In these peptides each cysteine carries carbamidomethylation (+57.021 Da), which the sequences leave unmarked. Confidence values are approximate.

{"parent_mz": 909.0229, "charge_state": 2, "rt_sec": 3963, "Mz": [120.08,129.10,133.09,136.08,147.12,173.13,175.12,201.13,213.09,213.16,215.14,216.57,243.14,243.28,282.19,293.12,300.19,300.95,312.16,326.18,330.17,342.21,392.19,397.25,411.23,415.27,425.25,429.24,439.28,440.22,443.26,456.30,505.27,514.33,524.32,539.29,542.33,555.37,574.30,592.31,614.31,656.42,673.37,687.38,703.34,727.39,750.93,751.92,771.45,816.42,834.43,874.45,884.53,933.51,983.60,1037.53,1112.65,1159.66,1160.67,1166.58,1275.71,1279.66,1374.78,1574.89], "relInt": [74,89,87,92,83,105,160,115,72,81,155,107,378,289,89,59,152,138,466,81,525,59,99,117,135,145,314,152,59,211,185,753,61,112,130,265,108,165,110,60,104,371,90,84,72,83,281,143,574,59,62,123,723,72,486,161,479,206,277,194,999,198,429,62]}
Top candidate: LESIVYEVIDTVPLAR
Match confidence: 0.99
Modified residues: none
Elemental formula: C83H137N19O26
Calculated monoisotopic mass: 1815.9982 Da
Precursor neutral mass: 1816.031 Da
Order not fixed by the main ion series: L1-E2, P13-A15
Fragment ions: 1275.71: y11, 456.30: y4, 884.53: y8, 771.45: y7, 330.17: b3, 983.60: y9, 1112.65: y10, 312.16: b3-H2O, 1374.78: y12, 243.14: b2, 656.42: y6, 425.25: b4-H2O, 443.26: b4, 555.37: y5, 175.12: y1, 215.14: a2, 429.24: int(ESIV), 300.19: int(SIV), 524.32: b5-H2O, 201.13: int(SI), 514.33: a5, 542.33: b5, 173.13: int(SI-CO), 392.19: int(VYE), 136.08: imm. Y, 282.19: int(PLA), 687.38: b6-H2O, 213.16: int(IV), 933.51: b8, 1574.89: y14, 834.43: b7, 505.27: int(IVYE), 439.28: y4-NH3, 816.42: b7-H2O, 342.21: int(EVI), 293.12: int(YE)

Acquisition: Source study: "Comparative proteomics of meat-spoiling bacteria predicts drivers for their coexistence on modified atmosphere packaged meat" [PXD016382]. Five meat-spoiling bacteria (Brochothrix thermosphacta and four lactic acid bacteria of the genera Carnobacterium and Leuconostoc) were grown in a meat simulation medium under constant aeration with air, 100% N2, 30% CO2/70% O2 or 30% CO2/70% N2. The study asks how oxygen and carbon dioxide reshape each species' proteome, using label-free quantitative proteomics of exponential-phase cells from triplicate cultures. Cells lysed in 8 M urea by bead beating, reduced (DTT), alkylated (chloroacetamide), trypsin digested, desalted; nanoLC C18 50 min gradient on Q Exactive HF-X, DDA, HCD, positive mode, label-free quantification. Sample details: material: bacterial cells; medium: meat simulation medium; time: exponential growth phase. Proteolysis was carried out with trypsin. The peptide ions were fragmented by HCD; the mass spectrometer was Q Exactive HF-X.